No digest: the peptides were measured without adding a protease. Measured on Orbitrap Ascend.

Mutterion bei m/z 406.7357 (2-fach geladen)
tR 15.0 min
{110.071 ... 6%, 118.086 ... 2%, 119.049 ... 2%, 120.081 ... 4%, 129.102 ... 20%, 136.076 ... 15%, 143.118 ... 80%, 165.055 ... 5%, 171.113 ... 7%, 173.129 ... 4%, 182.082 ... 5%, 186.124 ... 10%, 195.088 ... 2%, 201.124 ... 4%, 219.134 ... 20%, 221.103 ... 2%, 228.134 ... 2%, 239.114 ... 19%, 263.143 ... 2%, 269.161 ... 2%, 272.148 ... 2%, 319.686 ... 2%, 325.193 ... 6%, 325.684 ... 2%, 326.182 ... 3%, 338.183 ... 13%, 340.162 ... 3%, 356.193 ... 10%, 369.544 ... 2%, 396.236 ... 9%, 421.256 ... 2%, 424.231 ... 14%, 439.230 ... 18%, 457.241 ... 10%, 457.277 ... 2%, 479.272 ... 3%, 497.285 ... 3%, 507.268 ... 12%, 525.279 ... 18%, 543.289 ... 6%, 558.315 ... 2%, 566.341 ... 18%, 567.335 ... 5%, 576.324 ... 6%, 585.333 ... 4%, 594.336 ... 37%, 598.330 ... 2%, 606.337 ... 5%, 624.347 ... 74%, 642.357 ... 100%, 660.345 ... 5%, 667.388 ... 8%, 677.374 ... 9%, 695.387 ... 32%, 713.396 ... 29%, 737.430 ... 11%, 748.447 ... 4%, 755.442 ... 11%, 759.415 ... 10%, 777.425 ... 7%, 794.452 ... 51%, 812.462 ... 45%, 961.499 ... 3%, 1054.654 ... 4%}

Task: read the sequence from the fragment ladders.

Precursor: m/z 406.7357; charge: 2+; neutral mass: 811.457 Da.

y fragments, read from the C-terminus, starting with one water and one proton (19.018):
y1 118.086: +99.068 = V
y2 219.134: +101.048 = T
y3 356.193: +137.059 = H
y4 457.241: +101.048 = T
y5 585.333: +128.092 = K
y6 642.357: +57.024 = G
y7 755.442: +113.085 = L/I
Going from the last y ion to the whole peptide (MH+): 57.02 = G

The b ladder begins at 1.007 (a proton) and is read from the N-terminus:
b2 171.113: +170.106 = possibly A + V, or G + L/I (order not shown)
b3 228.134: +57.021 = G
b5 457.277: +229.143 = possibly K + T (order not shown)
b6 594.336: +137.059 = H
b7 695.387: +101.051 = T
From the last b ion up to MH+ less water: 99.07 = V

Peptide matched to the spectrum: GLGKTHTV, computed mass 811.455 Da. These steps cannot tell L from I.

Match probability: 99%
Peak identities:
110.071  imm. H
118.086  y1+
143.118  a2+
171.113  b2+
186.124  GK internal
201.124  y2-H2O+
219.134  y2+
221.103  TH-H2O internal
228.134  b3+
239.114  TH internal
338.183  y3-H2O+
340.162  THT internal
356.193  y3+
424.231  GKTH internal
439.230  y4-H2O+
457.241  y4+
457.277  b5+
566.341  a6+
576.324  b6-H2O+
585.333  y5+
594.336  b6+
624.347  y6-H2O+
642.357  y6+
667.388  a7+
677.374  b7-H2O+
695.387  b7+
737.430  y7-H2O+
755.442  y7+
812.462  precursor+